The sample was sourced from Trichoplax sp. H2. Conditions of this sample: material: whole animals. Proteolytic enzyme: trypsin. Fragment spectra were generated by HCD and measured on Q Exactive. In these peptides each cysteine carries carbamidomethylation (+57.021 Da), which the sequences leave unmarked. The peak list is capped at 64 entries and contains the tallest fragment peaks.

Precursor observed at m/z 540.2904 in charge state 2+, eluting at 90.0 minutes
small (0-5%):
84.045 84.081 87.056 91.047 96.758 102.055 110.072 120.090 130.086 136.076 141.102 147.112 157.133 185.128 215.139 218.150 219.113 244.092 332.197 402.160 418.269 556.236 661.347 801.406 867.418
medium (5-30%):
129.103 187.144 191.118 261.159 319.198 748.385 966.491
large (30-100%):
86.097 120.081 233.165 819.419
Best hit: IFASNEVTAK
Confidence: 0.99
Molecular formula: C48H78N12O16; Monoisotopic mass: 1078.5659 Da; Backbone bonds with an ion: 8 of 9; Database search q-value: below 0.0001; Observed mass: 1078.566 Da
Explained peaks: 84.045 imm E-H2O | 84.081 imm K-NH3 | 86.097 imm L/I | 87.056 imm N | 102.055 imm E | 120.081 imm F | 129.103 y1-H2O | 130.086 y1-NH3 | 147.112 y1 | 191.118 internal-FA-CO | 218.150 y2 | 219.113 internal-FA | 233.165 a2 | 244.092 internal-NE | 261.159 b2 | 319.198 y3 | 332.197 b3 | 402.160 internal-ASNE | 418.269 y4 | 661.347 y6 | 748.385 y7 | 801.406 y8-H2O | 819.419 y8 | 966.491 y9